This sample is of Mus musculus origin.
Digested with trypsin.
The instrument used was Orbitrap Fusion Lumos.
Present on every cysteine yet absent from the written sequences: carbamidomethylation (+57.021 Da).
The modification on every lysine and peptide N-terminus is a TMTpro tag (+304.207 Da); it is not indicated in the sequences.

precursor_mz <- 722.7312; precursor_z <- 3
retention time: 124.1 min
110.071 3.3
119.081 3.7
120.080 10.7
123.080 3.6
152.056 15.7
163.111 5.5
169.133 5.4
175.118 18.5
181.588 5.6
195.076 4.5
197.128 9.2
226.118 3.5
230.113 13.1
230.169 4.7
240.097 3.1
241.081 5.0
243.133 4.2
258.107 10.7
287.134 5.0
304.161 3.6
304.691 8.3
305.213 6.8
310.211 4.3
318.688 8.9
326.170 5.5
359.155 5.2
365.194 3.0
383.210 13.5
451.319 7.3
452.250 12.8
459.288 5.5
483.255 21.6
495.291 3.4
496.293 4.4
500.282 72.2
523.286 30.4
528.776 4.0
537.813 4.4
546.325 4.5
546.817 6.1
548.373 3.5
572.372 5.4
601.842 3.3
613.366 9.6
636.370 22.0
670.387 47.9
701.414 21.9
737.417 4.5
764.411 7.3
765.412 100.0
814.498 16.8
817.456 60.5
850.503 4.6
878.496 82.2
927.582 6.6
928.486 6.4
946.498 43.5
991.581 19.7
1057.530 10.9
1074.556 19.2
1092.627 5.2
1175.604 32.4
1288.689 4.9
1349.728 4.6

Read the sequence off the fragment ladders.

Precursor at m/z 722.7312 and 3+, hence neutral mass 2165.172 Da.

y fragments, read from the C-terminus, starting with one water and one proton (19.018):
y1 175.118: +156.100 = R
y2 304.161: +129.043 = E
y4 500.282: +196.121 = a gap (could be P + V, in either order)
y5 613.366: +113.084 = L/I
y6 670.387: +57.021 = G
y7 817.456: +147.069 = F
y8 946.498: +129.042 = E
y9 1074.556: +128.058 = Q
y10 1175.604: +101.048 = T
y11 1288.689: +113.085 = L/I
Delta (MH+ - last y): 877.49 = an unassigned stretch

b series, read from the N-terminus, starting from a proton (1.007):
b1 452.250: +451.243 = M(+15.99) with the terminal +304.21
b2 523.286: +71.036 = A
b3 636.370: +113.084 = L/I
b4 765.412: +129.042 = E
b5 878.496: +113.084 = L/I
b6 991.581: +113.085 = L/I
b7 1092.627: +101.046 = T
b9 1349.728: +257.101 = a gap (could be A + W, or C(+57.02) + P, or E + Q, in either order)

Result: M(ox)ALELLTQEFGL[gap 196.121]ER, incomplete where a mass is shown. Mass does not tell L from I, so L stands for either.

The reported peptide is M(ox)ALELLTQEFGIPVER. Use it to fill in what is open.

196.121: PV, 196.121 by calculation
Peptide mass: 2165.173 Da (calculated).

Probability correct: 99%
Peak annotations: Imm-F 120.080, int(PV-CO) 169.133, y1 175.118, int(PV) 197.128, int(TQ) 230.113, int(QE-H2O) 240.097, int(LE) 243.133, int(QE) 258.107, y2-NH3 287.134, y2 304.161, whole tag 305.213, int(IPV) 310.211, int(PVE) 326.170, int(TQE) 359.155, b1 452.250, b2-CH4SO 459.288, y4-NH3 483.255, a2 495.291, y4 500.282, b2 523.286, y9-H2O^2 528.776, b3-CH4SO 572.372, y5 613.366, b3 636.370, y6 670.387, b4-CH4SO 701.414, a4 737.417, b4 765.412, b5-CH4SO 814.498, y7 817.456, a5 850.503, b5 878.496, b6-CH4SO 927.582, y8-H2O 928.486, y8 946.498, b6 991.581, y9-NH3 1057.530, y9 1074.556, b7 1092.627, y10 1175.604, y11 1288.689, b9 1349.728